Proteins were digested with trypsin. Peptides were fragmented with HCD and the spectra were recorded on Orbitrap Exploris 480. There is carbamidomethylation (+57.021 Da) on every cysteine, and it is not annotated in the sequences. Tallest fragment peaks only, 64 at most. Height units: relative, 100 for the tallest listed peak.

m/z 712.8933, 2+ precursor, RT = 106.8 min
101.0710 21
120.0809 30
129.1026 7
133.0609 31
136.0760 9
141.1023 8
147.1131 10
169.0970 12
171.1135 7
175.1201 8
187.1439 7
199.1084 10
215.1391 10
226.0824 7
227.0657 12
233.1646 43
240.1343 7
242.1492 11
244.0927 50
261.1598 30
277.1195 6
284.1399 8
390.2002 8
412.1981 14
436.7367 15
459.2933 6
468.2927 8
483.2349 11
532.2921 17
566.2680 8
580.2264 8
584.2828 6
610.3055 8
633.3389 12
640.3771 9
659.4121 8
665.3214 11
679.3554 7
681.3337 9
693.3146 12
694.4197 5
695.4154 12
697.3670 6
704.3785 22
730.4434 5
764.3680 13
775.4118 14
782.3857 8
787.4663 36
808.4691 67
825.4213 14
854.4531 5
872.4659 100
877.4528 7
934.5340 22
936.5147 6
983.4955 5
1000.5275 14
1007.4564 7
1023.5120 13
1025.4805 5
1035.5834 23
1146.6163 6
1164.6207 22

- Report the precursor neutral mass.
  1423.772 Da, obtained as 2 × (m/z − 1.00728).

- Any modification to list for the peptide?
  No, none.

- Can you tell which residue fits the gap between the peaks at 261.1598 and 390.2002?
  The spacing of 129.0404 matches glutamate (E), whose residue mass is 129.0426.

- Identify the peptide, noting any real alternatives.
  1. LFETFGATVQALK, probability 0.99

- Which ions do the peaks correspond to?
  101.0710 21 imm Q
120.0809 30 imm F
129.1026 7 y1-18
133.0609 31 ?
136.0760 9 ?
141.1023 8 ?
147.1131 10 y1
169.0970 12 ?
171.1135 7 ?
175.1201 8 ?
187.1439 7 ?
199.1084 10 ?
215.1391 10 ?
226.0824 7 ?
227.0657 12 ?
233.1646 43 a2
240.1343 7 ?
242.1492 11 ?
244.0927 50 ?
261.1598 30 b2
277.1195 6 ?
284.1399 8 ?
390.2002 8 b3
412.1981 14 ?
436.7367 15 ?
459.2933 6 y4
468.2927 8 ?
483.2349 11 ?
532.2921 17 ?
566.2680 8 ?
580.2264 8 ?
584.2828 6 ?
610.3055 8 ?
633.3389 12 ?
640.3771 9 ?
659.4121 8 y6
665.3214 11 ?
679.3554 7 ?
681.3337 9 ?
693.3146 12 ?
694.4197 5 ?
695.4154 12 ?
697.3670 6 ?
704.3785 22 precursor-17^2
730.4434 5 y7
764.3680 13 ?
775.4118 14 ?
782.3857 8 ?
787.4663 36 y8
808.4691 67 ?
825.4213 14 ?
854.4531 5 ?
872.4659 100 ?
877.4528 7 ?
934.5340 22 y9
936.5147 6 ?
983.4955 5 ?
1000.5275 14 ?
1007.4564 7 ?
1023.5120 13 ?
1025.4805 5 ?
1035.5834 23 y10
1146.6163 6 y11-18
1164.6207 22 y11